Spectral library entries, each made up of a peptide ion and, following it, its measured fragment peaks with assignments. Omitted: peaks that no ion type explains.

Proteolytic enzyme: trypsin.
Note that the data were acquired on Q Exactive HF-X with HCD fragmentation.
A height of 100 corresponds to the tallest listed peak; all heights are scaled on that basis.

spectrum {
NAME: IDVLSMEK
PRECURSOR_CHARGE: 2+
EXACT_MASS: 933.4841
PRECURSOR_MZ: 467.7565
M/Z | Int. | label
----- | ----- | -----
102.057 | 8 | imm E
129.104 | 21 | y1-H2O
130.088 | 12 | y1-NH3
147.115 | 23 | y1
201.126 | 49 | a2
229.121 | 69 | b2
258.148 | 22 | y2-H2O
276.160 | 25 | y2
300.196 | 9 | a3
328.191 | 17 | b3
348.127 | 8 | internal SME
407.201 | 21 | y3
415.226 | 8 | internal DVLS
494.235 | 67 | y4
607.321 | 59 | y5
706.390 | 82 | y6
821.418 | 100 | y7
}
Confidence: firm

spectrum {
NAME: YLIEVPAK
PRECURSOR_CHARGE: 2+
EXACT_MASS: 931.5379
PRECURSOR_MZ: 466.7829
M/Z | Int. | label
----- | ----- | -----
102.057 | 4 | imm E
129.104 | 14 | y1-H2O
130.088 | 11 | y1-NH3
136.078 | 100 | imm Y
147.115 | 18 | y1
201.126 | 5 | y2-NH3
215.142 | 5 | internal IE-CO
229.121 | 4 | internal EV
243.137 | 6 | internal IE
249.163 | 75 | a2
277.159 | 17 | b2
315.207 | 29 | y3
414.277 | 6 | y4
543.321 | 5 | y5
656.407 | 13 | y6
}
Confidence: firm